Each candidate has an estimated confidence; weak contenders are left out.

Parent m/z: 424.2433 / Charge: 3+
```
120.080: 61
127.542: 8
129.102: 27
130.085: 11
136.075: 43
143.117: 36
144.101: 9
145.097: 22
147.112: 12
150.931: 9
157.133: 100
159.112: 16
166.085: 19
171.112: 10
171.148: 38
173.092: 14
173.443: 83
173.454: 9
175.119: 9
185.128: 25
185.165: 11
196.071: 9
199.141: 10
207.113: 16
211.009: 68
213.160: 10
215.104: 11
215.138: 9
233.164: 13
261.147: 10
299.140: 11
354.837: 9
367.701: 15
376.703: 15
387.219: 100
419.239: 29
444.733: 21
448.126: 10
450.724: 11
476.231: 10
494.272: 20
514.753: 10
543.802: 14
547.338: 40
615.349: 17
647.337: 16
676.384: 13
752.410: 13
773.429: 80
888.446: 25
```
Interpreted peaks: 175.12 (y1 +R), 419.24 (y3 +PF), 547.34 (y4 +K), 676.38 (y5 +E), 773.43 (y6 +P), 387.22 (y6++), 888.45 (y7 +D), 444.73 (y7++), 494.27 (y8++ +V), 543.80 (y9++ +V), 185.13 (b2 +AL), 157.13 (a2), 185.17 (internal LV-CO), 213.16 (internal LV), 215.10 (internal VD), 120.08 (imm(F))
Sequence: ALVVDPEKPFR
Certainty: 99%
Mods: none
Molecular formula: C59H95N15O16
Calculated mass: 1269.7081 Da
Share of listed intensity explained: 47%
Bond coverage: 8 of 10
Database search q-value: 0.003
From protein: EH domain-containing protein 2 (Ehd2, Q8BH64)
Protein's organism: Mus musculus
Termini: one end was not made by the enzyme
Residues whose order the peaks leave open: A1-L2, P9-F10

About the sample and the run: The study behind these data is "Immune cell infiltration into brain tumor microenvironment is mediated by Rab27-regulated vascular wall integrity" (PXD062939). Origin (species): Mus musculus. Sample conditions: genotype: Rab27a/b double heterozygous; time: 3 months of age. Proteins were subjected to digestion with trypsin. Instrument | Orbitrap Fusion.